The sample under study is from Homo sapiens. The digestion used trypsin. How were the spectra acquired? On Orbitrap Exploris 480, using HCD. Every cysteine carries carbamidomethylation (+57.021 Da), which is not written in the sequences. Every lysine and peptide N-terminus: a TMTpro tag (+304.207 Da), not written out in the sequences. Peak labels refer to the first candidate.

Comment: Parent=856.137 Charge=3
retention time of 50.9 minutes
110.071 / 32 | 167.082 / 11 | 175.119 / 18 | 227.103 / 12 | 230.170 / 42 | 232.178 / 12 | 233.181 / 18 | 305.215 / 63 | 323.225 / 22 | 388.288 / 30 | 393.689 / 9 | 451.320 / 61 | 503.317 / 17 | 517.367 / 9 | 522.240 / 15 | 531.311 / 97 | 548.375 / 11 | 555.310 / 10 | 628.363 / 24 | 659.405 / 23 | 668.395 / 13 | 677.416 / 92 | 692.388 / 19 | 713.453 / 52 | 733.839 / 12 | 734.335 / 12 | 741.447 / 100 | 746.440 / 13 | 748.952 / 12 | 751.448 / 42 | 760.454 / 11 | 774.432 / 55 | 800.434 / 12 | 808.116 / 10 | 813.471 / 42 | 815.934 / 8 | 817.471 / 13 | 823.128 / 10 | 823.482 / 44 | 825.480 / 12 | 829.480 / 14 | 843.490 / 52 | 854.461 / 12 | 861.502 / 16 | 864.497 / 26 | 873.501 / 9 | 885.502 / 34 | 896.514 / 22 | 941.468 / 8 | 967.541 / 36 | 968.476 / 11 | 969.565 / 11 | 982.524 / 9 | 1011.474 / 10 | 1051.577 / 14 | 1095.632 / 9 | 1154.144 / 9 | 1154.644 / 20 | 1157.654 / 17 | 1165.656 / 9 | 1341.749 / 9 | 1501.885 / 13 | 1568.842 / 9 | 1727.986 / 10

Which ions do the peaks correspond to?
internal EP 227.103 | intact tag 305.215 | y1 451.320 | a2 503.317 | b2 531.311 | b3 628.363 | y3-H2O 659.405 | y3 677.416 | a4 713.453 | b4 741.447 | y4-H3PO4 746.440 | b8++ 748.952 | y8-H3PO4++ 751.448 | y8++ 800.434 | b9++ 813.471 | parent-H3PO4+++ 823.482 | y5-H3PO4 843.490 | y10-H3PO4++ 864.497 | internal PEPKE 885.502 | b11-H3PO4++ 896.514 | y5 941.468 | b6 967.541 | y12-H3PO4++ 969.565 | y8-H3PO4 1501.885 | y10-H3PO4 1727.986

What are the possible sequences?
PEPIPEPKEPS(+79.97)PEK - 0.99

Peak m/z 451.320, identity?
m/z 451.320 = y1; the last residue (K), charge 1+.

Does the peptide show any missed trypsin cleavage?
Missed cleavages: 1; C-terminal to K8.

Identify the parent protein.
Serine/arginine repetitive matrix protein 1 (SRRM1, Q8IYB3), residues 250 to 263.